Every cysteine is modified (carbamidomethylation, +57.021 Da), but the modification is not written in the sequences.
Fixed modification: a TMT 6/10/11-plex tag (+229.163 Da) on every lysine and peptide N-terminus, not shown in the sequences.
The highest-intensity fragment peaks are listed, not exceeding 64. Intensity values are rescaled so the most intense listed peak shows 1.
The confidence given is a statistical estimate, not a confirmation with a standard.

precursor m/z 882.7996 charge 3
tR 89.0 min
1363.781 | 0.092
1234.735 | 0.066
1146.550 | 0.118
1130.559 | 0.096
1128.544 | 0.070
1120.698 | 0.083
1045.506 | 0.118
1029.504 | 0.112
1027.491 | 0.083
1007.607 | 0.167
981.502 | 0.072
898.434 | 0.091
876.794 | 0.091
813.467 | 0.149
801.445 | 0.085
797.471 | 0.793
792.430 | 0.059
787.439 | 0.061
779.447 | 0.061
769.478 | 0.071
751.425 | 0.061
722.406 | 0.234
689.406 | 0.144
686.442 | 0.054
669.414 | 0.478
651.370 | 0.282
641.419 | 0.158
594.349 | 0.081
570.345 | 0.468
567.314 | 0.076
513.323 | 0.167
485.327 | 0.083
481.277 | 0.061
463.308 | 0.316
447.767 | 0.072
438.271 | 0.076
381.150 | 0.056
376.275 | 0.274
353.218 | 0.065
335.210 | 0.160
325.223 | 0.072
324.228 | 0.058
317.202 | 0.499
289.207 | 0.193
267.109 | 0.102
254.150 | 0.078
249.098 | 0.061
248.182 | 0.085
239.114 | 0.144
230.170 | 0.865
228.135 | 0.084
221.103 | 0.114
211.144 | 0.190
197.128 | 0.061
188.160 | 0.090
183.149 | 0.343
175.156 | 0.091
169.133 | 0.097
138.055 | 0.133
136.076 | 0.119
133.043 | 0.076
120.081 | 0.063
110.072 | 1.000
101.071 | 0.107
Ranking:
- SPVGVQPILNEH[Oxidation]TFCAGMSK [low, 50%]
- SPVGVQPILNEHTFCAGM[Oxidation]SK [low, 45%]
The fragments leave the site open.
Measured neutral mass: 2645.377 Da
Labelled peaks (top candidate): y1 = 376.275, y2 = 463.308, y3 = 594.349, y4 = 651.370, y5 = 722.406, y7 = 1029.504, y8 = 1130.559, b1 = 317.202, b3 = 513.323, b4 = 570.345, b5 = 669.414, b6 = 797.471, b8 = 1007.607, b9 = 1120.698, b10 = 1234.735, b11 = 1363.781, a1 = 289.207, a3 = 485.327, a5 = 641.419, a6 = 769.478, precursor-H2O^3 = 876.794, int. PV-CO = 169.133, int. PI-CO = 183.149, int. PV = 197.128, int. PI = 211.144, int. VQ = 228.135, int. PVG = 254.150, int. PIL = 324.228, int. PVGV = 353.218, int. VQPI = 438.271, int. PVGVQ = 481.277, int. PILNE = 567.314, immonium Q = 101.071, immonium H = 110.072, immonium F = 120.081, immonium C(cam) = 133.043, cleaved tag = 230.170

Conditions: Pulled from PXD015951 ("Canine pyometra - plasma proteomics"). Biological source: Canis lupus familiaris. The sample: material: blood plasma. For digestion, trypsin was used. Acquisition was done on Q Exactive Plus.